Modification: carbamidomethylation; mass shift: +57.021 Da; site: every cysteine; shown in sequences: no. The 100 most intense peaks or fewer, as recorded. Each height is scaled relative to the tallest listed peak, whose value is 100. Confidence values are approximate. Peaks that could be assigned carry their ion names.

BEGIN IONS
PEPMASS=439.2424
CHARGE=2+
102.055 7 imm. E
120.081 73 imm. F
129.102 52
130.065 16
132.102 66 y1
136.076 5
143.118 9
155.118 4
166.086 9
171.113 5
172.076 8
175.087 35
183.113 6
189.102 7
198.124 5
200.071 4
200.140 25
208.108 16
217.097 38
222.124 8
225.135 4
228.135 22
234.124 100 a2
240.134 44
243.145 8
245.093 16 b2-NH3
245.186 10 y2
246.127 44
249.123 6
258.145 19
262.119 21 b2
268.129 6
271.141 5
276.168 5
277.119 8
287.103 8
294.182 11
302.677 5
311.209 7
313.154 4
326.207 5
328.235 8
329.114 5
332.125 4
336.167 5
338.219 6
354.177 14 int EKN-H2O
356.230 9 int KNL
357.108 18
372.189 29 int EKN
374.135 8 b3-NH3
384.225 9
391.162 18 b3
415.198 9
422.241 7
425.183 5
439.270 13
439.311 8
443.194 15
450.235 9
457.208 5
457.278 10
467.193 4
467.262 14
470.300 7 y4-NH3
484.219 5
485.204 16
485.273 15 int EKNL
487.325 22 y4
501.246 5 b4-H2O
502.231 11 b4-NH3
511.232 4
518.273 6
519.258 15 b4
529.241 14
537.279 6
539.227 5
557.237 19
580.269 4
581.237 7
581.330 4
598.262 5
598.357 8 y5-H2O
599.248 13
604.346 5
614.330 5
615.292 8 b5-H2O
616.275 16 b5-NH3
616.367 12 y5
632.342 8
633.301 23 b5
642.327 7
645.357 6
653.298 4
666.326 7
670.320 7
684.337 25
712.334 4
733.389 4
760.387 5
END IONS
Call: NFEKNLL (0.98)
Modified residues: none
Chemical formula: C40H64N10O12
Theoretical neutral mass: 876.4705 Da
Mass error: -0.3 ppm
Matched intensity: 39%
Termini: one end was not made by the enzyme
Stretches of unproven order: N1-F2

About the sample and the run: The sample was prepared from Caenorhabditis elegans. Sample details: strain: syp-4::ha(ie29); gfp::cosa-1(meIs8); genotype: HA-tagged SYP-4, GFP-tagged COSA-1; material: meiotic nuclei from germline; time: young adult (48 hours after L1); medium: peptone-enriched nematode growth medium with E. coli OP50; treatment: bait: anti-HA antibody (SYP-4::HA); extract: anti-HA immunoprecipitation, in-gel digestion. Digest: chymotrypsin.